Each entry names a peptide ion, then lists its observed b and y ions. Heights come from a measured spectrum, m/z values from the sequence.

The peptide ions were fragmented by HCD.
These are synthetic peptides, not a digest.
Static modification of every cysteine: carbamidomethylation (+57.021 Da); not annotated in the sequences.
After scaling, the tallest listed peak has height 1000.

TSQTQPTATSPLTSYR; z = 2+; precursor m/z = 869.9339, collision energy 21
```text
175.119 13 "y1"
189.087 4 "b2"
317.146 57 "b3"
338.182 13 "y2"
418.193 109 "b4"
425.214 35 "y3"
526.262 25 "y4"
546.252 434 "b5"
597.312 39 "y11^2+"
639.346 2 "y5"
643.305 13 "b6"
661.341 43 "y12^2+"
711.865 20 "y13^2+"
736.399 92 "y6"
744.352 16 "b7"
775.894 64 "y14^2+"
815.389 40 "b8"
819.410 11 "y15^2+"
823.431 96 "y7"
916.437 30 "b9"
924.479 107 "y8"
995.516 46 "y9"
1003.469 23 "b10"
1096.563 25 "y10"
1193.616 1000 "y11"
1213.606 8 "b12"
1314.654 8 "b13"
1321.675 57 "y12"
1401.686 4 "b14"
1422.722 51 "y13"
1564.749 4 "b15"
```

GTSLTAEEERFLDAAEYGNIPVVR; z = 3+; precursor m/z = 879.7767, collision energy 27
```text
159.076 38 "b2"
175.119 133 "y1"
235.658 12 "y4^2+"
246.108 26 "b3"
274.187 34 "y2"
359.193 49 "b4"
373.256 21 "y3"
459.264 38 "y8^2+"
460.240 65 "b5"
470.309 1000 "y4"
531.277 39 "b6"
537.757 50 "b10^2+"
559.304 10 "y10^2+"
583.393 140 "y5"
611.291 25 "b11^2+"
660.320 27 "b7"
667.833 26 "b12^2+"
697.436 235 "y6"
725.346 125 "b13^2+"
754.457 855 "y7"
760.865 128 "b14^2+"
789.362 24 "b8"
796.384 102 "b15^2+"
860.462 59 "y15^2+"
860.905 71 "b16^2+"
917.520 672 "y8"
918.405 15 "b9"
924.984 64 "y16^2+"
942.437 31 "b17^2+"
970.947 22 "b18^2+"
989.505 90 "y17^2+"
1027.969 24 "b19^2+"
1046.563 395 "y9"
1054.026 212 "y18^2+"
1074.506 71 "b10"
1084.511 119 "b20^2+"
1089.545 316 "y19^2+"
1117.600 163 "y10"
1140.069 402 "y20^2+"
1182.571 7 "b22^2+"
1188.637 127 "y11"
1196.611 46 "y21^2+"
1221.575 64 "b11"
1232.106 10 "b23^2+"
1240.127 62 "y22^2+"
1303.664 138 "y12"
1334.659 109 "b12"
1416.748 13 "y13"
1449.686 85 "b13"
1520.723 46 "b14"
1591.760 75 "b15"
1720.802 53 "b16"
```

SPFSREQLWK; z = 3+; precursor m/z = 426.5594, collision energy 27
```text
147.113 86 "y1"
185.092 103 "b2"
332.160 9 "b3"
333.192 68 "y2"
352.672 1 "b6^2+"
416.701 8 "b7^2+"
419.193 1 "b4"
430.243 22 "y6^2+"
446.276 14 "y3"
473.243 6 "b8^2+"
473.759 285 "y7^2+"
547.293 1000 "y8^2+"
566.283 4 "b9^2+"
574.335 7 "y4"
575.294 2 "b5"
595.819 259 "y9^2+"
703.377 5 "y5"
832.395 7 "b7"
945.479 11 "b8"
946.510 9 "y7"
1093.579 2 "y8"
```

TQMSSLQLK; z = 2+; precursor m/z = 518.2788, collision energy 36
```text
147.113 196 "y1"
230.114 1000 "b2"
260.197 274 "y2"
338.205 14 "y6^2+"
361.154 40 "b3"
388.255 194 "y3"
501.340 151 "y4"
588.372 228 "y5"
675.404 654 "y6"
806.444 907 "y7"
```